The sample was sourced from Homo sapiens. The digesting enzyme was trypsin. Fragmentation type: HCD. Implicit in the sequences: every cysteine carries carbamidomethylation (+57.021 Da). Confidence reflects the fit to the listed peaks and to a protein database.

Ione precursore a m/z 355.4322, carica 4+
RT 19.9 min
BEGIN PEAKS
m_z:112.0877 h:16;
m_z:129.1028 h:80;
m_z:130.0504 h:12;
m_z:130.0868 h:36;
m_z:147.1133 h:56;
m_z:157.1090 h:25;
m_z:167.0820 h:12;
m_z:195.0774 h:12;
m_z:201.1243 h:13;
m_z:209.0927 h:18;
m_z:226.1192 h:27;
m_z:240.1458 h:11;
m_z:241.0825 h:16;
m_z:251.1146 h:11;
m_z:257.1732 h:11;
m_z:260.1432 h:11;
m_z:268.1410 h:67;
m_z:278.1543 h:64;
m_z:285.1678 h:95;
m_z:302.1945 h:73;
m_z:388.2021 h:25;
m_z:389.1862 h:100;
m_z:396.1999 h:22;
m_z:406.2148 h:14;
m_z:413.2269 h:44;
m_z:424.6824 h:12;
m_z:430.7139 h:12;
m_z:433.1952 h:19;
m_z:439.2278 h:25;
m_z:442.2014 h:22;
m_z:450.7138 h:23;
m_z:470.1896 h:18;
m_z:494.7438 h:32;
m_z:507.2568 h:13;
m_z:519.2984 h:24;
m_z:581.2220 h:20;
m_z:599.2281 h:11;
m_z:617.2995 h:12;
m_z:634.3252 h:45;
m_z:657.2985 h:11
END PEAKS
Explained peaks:
y1: 147.11
y2: 278.15
y3: 406.21
y4: 519.30
y5: 634.33
y7++: 439.23
b2: 285.17
b3: 413.23
b5: 657.30
b7++: 450.71
b8++: 507.26
y1-H2O: 129.10
y1-NH3: 130.09
y2-H2O: 260.14
y3-H2O: 388.20
y3-NH3: 389.19
y5-NH3: 617.30
y7-NH3++: 430.71
y8-H2O++: 494.74
b2-NH3: 268.14
b3-NH3: 396.20
b7-NH3++: 442.20
a2: 257.17
Imm-R-NH3: 112.09
Matches:
* RQQEDKDIQMK	very high, 99%
Molecular formula: C57H99N19O21S
Precursor mass error: +0.9 ppm
Species: Homo sapiens
Observed mass: 1417.700 Da
Order taken from the database: R1-Q2